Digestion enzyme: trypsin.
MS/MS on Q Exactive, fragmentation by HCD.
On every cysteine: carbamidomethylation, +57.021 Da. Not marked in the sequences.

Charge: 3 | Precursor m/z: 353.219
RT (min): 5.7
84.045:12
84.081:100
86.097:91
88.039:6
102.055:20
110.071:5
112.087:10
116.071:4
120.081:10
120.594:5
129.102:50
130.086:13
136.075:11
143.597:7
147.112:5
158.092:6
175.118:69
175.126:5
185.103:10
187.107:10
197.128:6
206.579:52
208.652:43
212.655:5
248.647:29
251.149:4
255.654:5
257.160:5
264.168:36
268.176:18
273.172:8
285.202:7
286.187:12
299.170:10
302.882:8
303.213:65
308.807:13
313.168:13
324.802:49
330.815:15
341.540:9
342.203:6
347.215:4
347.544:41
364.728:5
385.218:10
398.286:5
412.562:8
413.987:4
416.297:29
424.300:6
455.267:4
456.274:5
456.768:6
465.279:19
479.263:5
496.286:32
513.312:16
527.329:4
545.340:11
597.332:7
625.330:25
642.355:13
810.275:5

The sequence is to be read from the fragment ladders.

A precursor at m/z 353.219 with charge 3+ means a neutral mass of 1056.635 Da.

Reading the y ions from the C-terminus, with water plus a proton (19.018) as the start:
y1 175.118: +156.100 = R
y2 303.213: +128.095 = K
y3 416.297: +113.084 = L/I
y4 545.340: +129.043 = E
From: last y ion; to: whole peptide (MH+); difference: 512.30 = a stretch of undetermined residues

The b series is read from the N-terminus and starts from a proton (1.007):
b2 285.202: +284.195 = a gap, perhaps K + R
b3 398.286: +113.084 = L/I
b4 513.312: +115.026 = D
b5 642.355: +129.043 = E
Subtracting water and the last b ion from MH+: 397.28 = a stretch of undetermined residues

The steps fix {284.195}LDELKR, where a mass stands for residues that they leave open. L is written for L/I.

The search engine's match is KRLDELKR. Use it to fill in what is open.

284.195: KR, 284.196 by calculation
Peptide mass: 1056.640 Da (calculated).

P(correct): 0.99
Fragment assignments: 175.118 (y1), 303.213 (y2), 416.297 (y3), 208.652 (y3^2), 545.340 (y4), 273.172 (y4^2), 465.279 (y7^2), 285.202 (b2), 398.286 (b3), 513.312 (b4), 257.160 (b4^2), 642.355 (b5), 158.092 (y1-17), 286.187 (y2-17), 143.597 (y2-17^2), 527.329 (y4-18), 264.168 (y4-18^2), 456.274 (y7-18^2), 456.768 (y7-17^2), 268.176 (b2-17), 496.286 (b4-17), 248.647 (b4-17^2), 625.330 (b5-17), 313.168 (b5-17^2), 347.215 (p-18^3), 347.544 (p-17^3), 385.218 (RLD internal), 84.045 (E-18 immonium), 84.081 (K-17 immonium), 86.097 (L/I immonium), 88.039 (D immonium), 102.055 (E immonium), 112.087 (R-17 immonium)